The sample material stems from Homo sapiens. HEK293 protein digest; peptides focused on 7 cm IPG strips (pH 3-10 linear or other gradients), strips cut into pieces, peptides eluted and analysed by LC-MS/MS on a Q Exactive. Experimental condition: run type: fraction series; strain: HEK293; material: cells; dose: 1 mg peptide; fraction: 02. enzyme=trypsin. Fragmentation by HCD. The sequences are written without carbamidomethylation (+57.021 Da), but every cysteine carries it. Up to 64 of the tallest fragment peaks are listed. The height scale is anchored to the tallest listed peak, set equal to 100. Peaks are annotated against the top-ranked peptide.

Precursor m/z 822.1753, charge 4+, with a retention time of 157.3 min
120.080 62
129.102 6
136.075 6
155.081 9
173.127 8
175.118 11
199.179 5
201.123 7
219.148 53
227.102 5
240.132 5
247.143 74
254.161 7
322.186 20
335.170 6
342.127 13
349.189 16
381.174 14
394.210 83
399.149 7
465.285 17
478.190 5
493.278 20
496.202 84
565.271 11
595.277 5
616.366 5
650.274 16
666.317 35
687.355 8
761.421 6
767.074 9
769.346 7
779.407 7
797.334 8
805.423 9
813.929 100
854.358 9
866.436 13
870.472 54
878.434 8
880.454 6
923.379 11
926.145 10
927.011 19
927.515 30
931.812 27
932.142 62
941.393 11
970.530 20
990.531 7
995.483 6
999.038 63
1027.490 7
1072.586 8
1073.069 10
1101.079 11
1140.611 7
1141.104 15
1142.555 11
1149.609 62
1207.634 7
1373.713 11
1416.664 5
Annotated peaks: y1 +R (175.118), y2 +F (322.186), y4 +NE (565.271), y5 +T (666.317), y6 +I (779.407), y7 +S (866.436), y8 +E (995.483), y12 (1373.713), y12++ (687.355), y14++ +PR (813.929), y15++ +L (870.472), y16++ +I (927.011), y17++ +S (970.530), y18++ +G (999.038), y19++ +F (1072.586), y20++ +G (1101.079), y21++ +P (1149.609), y24+++ +PED (880.454), y26+++ +PG (931.812), b2 +FV (247.143), b3 +F (394.210), b4 +V (493.278), b11 (1142.555), y14-NH3++ (805.423), y18-NH3++ (990.531), y21-H2O++ (1140.611), y21-NH3++ (1141.104), a2 (219.148), a4 (465.285), internal-PG (155.081), internal-SI-CO (173.127), internal-SI (201.123), internal-PE (227.102), internal-PR (254.161), internal-PED (342.127), internal-PGPE (381.174), internal-GPED (399.149), internal-PGPED (496.202), imm(F) (120.080), y16++ 13C (927.515), y26+++ 13C (932.142)
Top candidate: FVFVPGPEDPGFGSILPRPPLAESITNEFR
Est. probability: 0.99
Lower-ranked matches: -
Formula: C154H229N37O43; Theoretical neutral mass: 3284.6870 Da; Intensity explained: 86%; Bond coverage: 20 of 29; Protein: DNA polymerase epsilon subunit 2 (POLE2, P56282); Residues: 361-390; Measured neutral mass: 3284.672 Da